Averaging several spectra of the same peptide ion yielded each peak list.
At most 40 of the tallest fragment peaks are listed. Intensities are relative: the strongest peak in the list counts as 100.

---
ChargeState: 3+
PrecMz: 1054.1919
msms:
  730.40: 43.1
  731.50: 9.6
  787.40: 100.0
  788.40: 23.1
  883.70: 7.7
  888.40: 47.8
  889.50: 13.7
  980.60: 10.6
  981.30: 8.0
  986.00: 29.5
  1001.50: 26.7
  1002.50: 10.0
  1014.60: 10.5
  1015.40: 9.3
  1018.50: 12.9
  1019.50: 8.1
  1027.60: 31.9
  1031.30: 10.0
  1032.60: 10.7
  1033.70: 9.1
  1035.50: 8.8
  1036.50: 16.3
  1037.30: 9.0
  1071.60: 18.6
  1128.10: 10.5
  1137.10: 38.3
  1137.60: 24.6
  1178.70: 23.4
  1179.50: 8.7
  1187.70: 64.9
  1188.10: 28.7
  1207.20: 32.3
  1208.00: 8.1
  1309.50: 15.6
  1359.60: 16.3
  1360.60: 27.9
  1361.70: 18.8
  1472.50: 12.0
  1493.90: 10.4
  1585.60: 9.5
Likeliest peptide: VGTGLNLC(cam)AQGC(cam)GAILDTGTSLITGPSEEIR (confidence 90%)
Modified residues: carbamidomethylation on C8 and carbamidomethylation on C12 | Chemical formula: C131H222N38O48S2 | Monoisotopic mass: 3159.5540 Da | Matched intensity: 60% | Bonds covered: 6 of 30 | Order taken from the database: V1-Q10, G11-T20, S21-L22, P26-R31
Annotated peaks: 730.40 y6; 731.50 y6 13C; 787.40 y7; 888.40 y8; 889.50 y8 13C; 980.60 b20++; 1001.50 y9; 1002.50 y9 13C; 1014.60 b10; 1036.50 y20-H2O++; 1071.60 b11 or b22-H2O++; 1128.10 b23-H2O++; 1137.10 b23++; 1178.70 b24-H2O++; 1187.70 b24++; 1207.20 b25-H2O++; 1359.60 b14 or y13; 1493.90 b30++ or y29-H2O++

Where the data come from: Taxon: Rattus norvegicus. Frag. method: CID. Fragment masses are of low resolution, good to about 0.5 m/z.